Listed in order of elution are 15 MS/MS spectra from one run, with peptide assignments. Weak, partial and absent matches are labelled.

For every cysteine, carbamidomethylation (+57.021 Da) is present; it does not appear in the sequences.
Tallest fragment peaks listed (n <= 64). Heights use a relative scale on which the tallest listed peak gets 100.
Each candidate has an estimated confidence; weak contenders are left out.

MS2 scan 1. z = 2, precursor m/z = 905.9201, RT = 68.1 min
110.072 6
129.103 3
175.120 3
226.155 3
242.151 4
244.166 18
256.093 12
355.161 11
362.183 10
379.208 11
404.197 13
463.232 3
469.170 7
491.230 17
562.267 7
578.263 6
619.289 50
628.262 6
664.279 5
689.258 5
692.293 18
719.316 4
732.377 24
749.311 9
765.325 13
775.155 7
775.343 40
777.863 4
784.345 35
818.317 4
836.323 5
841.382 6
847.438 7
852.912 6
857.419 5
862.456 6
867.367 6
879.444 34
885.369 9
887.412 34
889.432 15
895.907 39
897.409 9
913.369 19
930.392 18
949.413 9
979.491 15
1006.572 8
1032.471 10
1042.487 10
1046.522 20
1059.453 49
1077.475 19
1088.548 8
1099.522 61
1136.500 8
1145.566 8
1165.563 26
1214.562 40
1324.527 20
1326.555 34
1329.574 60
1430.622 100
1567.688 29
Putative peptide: (ac)-MDLTYIPEDLSSCPK [0.60]
Peaks accounted for: 129.103: y1-H2O+; 226.155: y2-H2O+; 244.166: y2+; 404.197: y3+; 491.230: y4+; 578.263: y5+; 897.409: parent-NH3++; 1032.471: y9+; 1145.566: y10+; 1567.688: b13+

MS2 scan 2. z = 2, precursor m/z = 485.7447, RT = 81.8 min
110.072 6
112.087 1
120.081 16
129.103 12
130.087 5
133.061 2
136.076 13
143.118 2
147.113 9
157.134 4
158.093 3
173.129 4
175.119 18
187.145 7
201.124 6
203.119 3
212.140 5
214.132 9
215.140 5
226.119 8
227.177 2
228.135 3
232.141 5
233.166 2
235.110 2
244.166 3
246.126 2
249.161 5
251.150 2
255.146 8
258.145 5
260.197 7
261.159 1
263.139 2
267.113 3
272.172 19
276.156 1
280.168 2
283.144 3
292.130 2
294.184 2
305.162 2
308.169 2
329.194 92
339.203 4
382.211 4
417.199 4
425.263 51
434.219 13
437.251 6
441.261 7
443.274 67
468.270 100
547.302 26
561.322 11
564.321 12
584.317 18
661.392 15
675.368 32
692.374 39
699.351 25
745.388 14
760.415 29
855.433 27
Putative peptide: no peptide assigned

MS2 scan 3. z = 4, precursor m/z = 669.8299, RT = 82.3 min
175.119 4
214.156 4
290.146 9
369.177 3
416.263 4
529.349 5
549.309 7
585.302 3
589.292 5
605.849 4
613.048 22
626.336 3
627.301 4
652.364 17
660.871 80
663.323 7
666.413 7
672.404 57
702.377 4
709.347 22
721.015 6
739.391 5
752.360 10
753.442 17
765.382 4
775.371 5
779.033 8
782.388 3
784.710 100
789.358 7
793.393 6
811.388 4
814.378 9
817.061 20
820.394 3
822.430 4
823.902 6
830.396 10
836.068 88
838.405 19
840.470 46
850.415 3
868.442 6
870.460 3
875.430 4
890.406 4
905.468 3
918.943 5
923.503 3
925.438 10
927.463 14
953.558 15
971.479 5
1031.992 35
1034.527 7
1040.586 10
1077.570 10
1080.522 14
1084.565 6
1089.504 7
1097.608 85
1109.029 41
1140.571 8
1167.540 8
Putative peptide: AVGPPEHGERPLAFSGERPWTDDR [0.75]
Peaks accounted for: 175.119: y1+; 290.146: y2+; 613.048: y21++++; 627.301: y22++++; 709.347: y18+++; 752.360: y19+++; 775.371: y13++; 784.710: y20+++; 789.358: y6+; 793.393: b16-NH3++; 817.061: y21+++; 823.902: y14++; 836.068: y22+++
Further peaks fit a co-eluting peptide: QLGSLSSHLQLR (2+, m/z 669.88): 416.263: y3+; 529.349: y4+; 753.442: y6+; 840.470: y7+; 923.503: b9+; 953.558: y8+; 1040.586: y9+; 1097.608: y10+

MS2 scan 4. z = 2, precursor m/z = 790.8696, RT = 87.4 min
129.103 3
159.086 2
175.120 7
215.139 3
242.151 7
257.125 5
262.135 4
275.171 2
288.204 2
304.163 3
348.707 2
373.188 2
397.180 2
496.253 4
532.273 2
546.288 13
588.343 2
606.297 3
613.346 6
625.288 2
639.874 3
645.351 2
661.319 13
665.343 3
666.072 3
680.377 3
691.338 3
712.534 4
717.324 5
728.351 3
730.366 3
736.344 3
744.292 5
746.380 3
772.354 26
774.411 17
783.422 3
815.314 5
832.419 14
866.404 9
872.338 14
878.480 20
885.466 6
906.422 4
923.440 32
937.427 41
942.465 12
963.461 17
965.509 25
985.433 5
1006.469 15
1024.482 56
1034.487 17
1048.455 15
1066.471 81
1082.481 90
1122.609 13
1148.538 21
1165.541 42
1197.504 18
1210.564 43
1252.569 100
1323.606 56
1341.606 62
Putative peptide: no peptide assigned
Seems to contain ions of: AASGFNAMEDAQTLR (2+, m/z 791.37): 175.120: y1+; 288.204: y2+; 588.343: y5+; 832.419: y7+; 963.461: y8+; 1034.487: y9+; 1148.538: y10+

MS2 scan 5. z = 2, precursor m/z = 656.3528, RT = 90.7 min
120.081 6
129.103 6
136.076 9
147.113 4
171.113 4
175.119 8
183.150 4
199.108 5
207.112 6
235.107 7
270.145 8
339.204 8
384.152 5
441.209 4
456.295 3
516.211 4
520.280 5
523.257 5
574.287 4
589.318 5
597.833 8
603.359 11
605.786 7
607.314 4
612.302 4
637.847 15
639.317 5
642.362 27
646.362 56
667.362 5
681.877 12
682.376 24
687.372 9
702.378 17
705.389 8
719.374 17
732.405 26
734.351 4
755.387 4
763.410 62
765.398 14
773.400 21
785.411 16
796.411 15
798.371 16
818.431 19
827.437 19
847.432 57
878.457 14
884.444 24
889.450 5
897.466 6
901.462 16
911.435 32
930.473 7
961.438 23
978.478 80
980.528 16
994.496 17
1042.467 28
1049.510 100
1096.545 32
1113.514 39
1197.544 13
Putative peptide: no peptide assigned

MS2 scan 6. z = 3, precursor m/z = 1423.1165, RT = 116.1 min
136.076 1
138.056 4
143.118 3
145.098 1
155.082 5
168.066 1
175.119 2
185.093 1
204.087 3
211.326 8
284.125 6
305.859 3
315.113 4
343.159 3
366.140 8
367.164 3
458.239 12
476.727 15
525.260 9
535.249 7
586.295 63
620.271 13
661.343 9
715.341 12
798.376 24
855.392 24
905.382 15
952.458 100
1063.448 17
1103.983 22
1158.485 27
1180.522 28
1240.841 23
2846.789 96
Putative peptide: no confident match

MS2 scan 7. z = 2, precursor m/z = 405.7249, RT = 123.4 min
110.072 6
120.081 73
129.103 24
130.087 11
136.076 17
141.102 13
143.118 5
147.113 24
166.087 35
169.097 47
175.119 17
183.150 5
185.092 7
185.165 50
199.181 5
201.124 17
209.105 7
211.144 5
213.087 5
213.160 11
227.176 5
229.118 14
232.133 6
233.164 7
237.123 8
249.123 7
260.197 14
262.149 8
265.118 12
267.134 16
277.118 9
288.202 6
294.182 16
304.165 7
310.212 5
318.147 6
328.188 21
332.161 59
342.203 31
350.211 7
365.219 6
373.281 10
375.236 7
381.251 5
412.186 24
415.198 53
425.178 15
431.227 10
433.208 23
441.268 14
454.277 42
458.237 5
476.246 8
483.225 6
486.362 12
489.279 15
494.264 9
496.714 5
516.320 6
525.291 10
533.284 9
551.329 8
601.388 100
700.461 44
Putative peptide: no confident match

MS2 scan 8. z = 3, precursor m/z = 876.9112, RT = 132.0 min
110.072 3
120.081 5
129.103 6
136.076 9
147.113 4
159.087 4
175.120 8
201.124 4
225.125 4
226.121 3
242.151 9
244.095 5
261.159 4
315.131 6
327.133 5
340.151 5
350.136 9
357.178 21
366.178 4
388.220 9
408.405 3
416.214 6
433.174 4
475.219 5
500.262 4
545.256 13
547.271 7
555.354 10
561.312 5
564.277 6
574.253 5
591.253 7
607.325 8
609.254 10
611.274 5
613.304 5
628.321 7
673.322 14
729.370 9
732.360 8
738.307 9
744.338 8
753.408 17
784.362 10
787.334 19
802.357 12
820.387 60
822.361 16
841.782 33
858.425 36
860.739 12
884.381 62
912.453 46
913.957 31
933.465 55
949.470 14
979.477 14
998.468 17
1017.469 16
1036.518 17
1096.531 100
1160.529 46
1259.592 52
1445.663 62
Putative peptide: unidentified

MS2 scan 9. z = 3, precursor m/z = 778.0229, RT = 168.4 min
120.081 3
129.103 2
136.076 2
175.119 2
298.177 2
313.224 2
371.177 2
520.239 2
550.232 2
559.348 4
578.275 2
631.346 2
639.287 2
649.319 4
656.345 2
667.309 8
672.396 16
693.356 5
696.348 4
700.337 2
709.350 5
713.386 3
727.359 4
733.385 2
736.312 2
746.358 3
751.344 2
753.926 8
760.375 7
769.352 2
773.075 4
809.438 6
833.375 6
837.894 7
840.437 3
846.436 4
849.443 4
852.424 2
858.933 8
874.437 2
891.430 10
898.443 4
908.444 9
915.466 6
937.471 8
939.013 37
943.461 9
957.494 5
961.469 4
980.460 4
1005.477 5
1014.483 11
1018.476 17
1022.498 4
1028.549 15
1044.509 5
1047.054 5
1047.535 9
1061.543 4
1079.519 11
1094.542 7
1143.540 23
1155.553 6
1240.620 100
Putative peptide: EM(ox)EHYFSQGLSVQLFNDGSK [0.40]
Peaks accounted for: 120.081: imm F; 129.103: y1-H2O+; 136.076: imm Y; 520.239: y5+; 667.309: y6+; 833.375: b14++; 891.430: y8-NH3+; 908.444: y8+; 1094.542: y10+

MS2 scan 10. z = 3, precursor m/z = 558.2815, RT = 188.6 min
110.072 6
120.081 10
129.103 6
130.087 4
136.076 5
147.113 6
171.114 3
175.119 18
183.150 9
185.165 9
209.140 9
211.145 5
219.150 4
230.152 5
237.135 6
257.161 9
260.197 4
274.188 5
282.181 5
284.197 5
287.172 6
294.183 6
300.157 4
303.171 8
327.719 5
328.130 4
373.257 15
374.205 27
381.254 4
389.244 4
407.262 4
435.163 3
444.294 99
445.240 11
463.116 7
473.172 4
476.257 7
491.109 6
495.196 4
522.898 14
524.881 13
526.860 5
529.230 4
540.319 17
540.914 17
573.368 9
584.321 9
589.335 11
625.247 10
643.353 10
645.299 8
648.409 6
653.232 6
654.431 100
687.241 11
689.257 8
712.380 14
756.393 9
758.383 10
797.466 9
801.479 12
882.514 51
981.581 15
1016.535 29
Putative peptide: not identified

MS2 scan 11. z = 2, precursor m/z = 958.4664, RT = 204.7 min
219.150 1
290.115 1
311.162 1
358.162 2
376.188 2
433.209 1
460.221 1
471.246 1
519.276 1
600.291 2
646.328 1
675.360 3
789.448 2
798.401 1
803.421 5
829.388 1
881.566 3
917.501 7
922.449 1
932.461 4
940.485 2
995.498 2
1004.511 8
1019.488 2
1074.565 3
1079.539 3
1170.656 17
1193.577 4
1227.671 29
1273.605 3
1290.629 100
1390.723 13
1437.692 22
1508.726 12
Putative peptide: no confident match
Seems to contain ions of: YGSVAFPNFEQGVACLR (2+, m/z 957.96): 675.360: y6+; 803.421: y7+; 932.461: y8+; 1193.577: y10+; 1290.629: y11+; 1437.692: y12+; 1508.726: y13+

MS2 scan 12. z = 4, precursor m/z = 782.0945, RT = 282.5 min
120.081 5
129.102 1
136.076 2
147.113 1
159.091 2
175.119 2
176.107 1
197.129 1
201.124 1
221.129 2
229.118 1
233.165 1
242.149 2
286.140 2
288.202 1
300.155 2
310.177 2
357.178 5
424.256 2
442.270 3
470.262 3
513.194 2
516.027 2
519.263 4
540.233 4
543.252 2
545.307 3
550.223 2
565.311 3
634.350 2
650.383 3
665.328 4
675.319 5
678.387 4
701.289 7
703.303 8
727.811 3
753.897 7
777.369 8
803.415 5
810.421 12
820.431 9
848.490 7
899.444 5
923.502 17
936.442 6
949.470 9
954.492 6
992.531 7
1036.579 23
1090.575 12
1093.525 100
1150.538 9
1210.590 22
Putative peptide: none found

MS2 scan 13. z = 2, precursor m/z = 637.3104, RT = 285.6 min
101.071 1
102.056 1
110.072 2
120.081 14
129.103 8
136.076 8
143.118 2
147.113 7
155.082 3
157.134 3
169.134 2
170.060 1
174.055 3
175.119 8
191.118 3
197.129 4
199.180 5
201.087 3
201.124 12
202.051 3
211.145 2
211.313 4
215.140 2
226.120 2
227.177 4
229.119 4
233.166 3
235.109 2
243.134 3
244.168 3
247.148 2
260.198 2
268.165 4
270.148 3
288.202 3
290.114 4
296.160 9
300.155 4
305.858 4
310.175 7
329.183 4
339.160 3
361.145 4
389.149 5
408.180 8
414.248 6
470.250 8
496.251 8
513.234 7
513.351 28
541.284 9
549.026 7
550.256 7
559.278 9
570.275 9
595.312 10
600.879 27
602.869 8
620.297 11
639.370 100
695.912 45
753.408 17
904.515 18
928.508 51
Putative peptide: unknown

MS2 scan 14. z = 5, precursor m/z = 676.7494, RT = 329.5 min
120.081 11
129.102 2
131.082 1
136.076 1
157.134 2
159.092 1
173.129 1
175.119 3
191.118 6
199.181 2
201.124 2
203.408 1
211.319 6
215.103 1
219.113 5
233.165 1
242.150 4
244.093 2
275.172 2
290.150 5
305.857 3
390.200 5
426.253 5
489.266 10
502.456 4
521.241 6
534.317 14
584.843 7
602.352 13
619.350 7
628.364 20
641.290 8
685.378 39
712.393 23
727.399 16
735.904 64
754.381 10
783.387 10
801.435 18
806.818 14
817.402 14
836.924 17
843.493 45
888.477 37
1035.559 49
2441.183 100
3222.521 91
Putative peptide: unknown

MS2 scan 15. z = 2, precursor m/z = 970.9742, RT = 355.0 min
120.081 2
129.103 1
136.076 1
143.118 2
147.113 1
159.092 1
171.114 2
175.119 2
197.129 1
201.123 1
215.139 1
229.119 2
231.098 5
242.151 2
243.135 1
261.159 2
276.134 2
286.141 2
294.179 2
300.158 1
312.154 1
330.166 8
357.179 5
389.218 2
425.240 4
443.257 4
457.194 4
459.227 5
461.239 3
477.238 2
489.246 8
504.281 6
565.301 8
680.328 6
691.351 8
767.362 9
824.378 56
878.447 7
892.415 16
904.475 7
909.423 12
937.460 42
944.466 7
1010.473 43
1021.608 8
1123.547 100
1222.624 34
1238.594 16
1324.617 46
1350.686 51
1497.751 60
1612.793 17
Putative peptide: unidentified

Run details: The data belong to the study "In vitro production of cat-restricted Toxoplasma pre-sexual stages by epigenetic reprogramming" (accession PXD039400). Organisms in this study: Homo sapiens and Toxoplasma gondii RH. Sample conditions: strain: RH AP2XII-1 mAID / AP2XI-2 mAID; material: infected human foreskin fibroblast cells; genotype: AP2XII-1 and AP2XI-2 conditional double knockdown (auxin-inducible degron); treatment: indole-3-acetic acid (AP2 depletion); time: 48 h; medium: DMEM with 10% fetal bovine serum. Proteins were subjected to digestion with trypsin. Instrument for these spectra: Q Exactive HF.